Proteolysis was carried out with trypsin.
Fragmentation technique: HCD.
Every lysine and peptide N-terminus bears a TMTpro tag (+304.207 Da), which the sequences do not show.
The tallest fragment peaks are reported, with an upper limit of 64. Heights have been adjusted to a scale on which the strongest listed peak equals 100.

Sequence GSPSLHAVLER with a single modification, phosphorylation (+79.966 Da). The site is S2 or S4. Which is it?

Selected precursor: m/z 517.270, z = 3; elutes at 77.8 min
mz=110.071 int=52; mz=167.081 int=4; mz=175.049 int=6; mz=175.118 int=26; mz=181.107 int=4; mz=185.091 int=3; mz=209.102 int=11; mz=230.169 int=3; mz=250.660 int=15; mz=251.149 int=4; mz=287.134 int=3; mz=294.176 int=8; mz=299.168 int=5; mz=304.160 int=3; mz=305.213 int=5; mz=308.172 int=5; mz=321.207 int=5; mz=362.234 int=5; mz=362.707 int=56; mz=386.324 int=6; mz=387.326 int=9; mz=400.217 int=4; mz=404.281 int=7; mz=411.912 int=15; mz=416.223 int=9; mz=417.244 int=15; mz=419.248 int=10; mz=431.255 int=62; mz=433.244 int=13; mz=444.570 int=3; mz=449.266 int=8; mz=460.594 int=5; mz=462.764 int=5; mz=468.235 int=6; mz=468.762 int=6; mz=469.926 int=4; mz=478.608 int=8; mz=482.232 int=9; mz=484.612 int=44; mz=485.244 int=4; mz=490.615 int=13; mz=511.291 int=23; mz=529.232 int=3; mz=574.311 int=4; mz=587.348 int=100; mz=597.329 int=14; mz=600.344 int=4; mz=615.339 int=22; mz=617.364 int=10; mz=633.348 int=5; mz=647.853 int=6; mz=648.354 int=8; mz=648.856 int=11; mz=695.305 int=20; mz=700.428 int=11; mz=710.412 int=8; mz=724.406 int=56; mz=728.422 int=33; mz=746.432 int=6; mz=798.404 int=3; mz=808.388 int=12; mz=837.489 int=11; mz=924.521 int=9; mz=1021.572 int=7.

There is a fit between y9 2+ at 511.291, y8 at 924.521 and y9 at 1021.572 and S2, and none between y9 2+ at 511.291, y8 at 924.521 and y9 at 1021.572 and S4. S2 carries the modification: GS(ph)PSLHAVLER.

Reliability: very high, 99%
Annotated peaks:
- y5, 587.348
- b2-H3PO4, 431.255
- y6, 724.406
- y6 2+, 362.707
- immonium H, 110.071
- prec-H3PO4 3+, 484.612
- b5-H3PO4, 728.422
- y1, 175.118
- y9 2+, 511.291
- b4-H3PO4, 615.339
- b4-H2O, 695.305
- y3, 417.244
- b6-H3PO4 2+, 433.244
- b5-H2O, 808.388
- internal HA, 209.102
- y7, 837.489
- y7 2+, 419.248
- y8, 924.521
- b6 2+, 482.232
- y5 2+, 294.176
- y9, 1021.572
- b7-H3PO4 2+, 468.762
- internal HAV, 308.172
- tag ion, 305.213
- y8 2+, 462.764
- b1, 362.234
- y3-NH3, 400.217
- internal LH, 251.149
- internal HA-CO, 181.107
- internal PS-H2O, 167.081
- y2-NH3, 287.134
- b2, 529.232
- y2, 304.160
- internal PS, 185.091